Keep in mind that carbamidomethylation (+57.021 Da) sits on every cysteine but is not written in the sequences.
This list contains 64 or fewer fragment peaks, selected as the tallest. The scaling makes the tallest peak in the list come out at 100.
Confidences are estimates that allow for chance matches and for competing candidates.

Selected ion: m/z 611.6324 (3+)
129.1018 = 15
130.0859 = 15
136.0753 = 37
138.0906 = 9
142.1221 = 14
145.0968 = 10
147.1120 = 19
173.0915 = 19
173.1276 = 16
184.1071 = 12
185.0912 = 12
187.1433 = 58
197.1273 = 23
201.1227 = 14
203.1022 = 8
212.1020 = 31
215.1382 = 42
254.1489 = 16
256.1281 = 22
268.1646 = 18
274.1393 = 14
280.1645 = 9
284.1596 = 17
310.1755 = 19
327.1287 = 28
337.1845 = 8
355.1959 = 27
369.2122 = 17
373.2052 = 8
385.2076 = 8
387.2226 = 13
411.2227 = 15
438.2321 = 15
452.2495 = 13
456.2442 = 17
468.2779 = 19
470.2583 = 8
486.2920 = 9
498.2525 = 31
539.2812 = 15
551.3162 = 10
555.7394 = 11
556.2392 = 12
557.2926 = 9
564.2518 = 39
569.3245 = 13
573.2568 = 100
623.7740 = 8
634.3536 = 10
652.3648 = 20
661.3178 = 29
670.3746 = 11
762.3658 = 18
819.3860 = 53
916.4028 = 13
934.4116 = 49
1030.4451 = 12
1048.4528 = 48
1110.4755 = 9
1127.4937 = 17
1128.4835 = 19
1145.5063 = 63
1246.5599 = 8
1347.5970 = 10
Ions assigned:
mz,ion
147.1120,y1
310.1755,y2
411.2227,y3
498.2525,y4
661.3178,y5
762.3658,y6
819.3860,y7
934.4116,y8
1048.4528,y9
1145.5063,y10
573.2568,y10 2+
1246.5599,y11
623.7740,y11 2+
1347.5970,y12
215.1382,b2
387.2226,b4
486.2920,b5
129.1018,y1-H2O
130.0859,y1-NH3
916.4028,y8-H2O
1030.4451,y9-H2O
1127.4937,y10-H2O
1128.4835,y10-NH3
564.2518,y10-H2O 2+
197.1273,b2-H2O
268.1646,b3-H2O
369.2122,b4-H2O
468.2779,b5-H2O
569.3245,b6-H2O
670.3746,b7-H2O
187.1433,a2
145.0968,internal TA-CO
173.0915,internal TA
173.1276,internal TV-CO
184.1071,internal PN-CO
185.0912,internal TT-H2O
201.1227,internal TV
203.1022,internal TT
212.1020,internal PN
256.1281,internal TAT-H2O
274.1393,internal TAT
327.1287,internal PND
373.2052,internal TATV
136.0753,imm(Y)
Sequence: ITATVTTPNDGTYSTYK
Probability correct: 99%
Monoisotopic mass: 1831.8840 Da; Share of listed intensity explained: 80%; Species: Nitrososphaera viennensis; Stretches of unproven order: I1-T2, A3-T4

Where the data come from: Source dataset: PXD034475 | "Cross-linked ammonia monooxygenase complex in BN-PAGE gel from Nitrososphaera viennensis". The sample was obtained from Nitrososphaera viennensis EN76. Experimental condition: strain: EN76; material: membrane protein complex (ammonia monooxygenase band); treatment: DSSO cross-linking; medium: freshwater medium with ammonium chloride and pyruvate, continuous culture; extract: DDM membrane extract, BN-PAGE band 7. Proteins were digested with trypsin. Instrument: Q Exactive HF (fragmentation by HCD).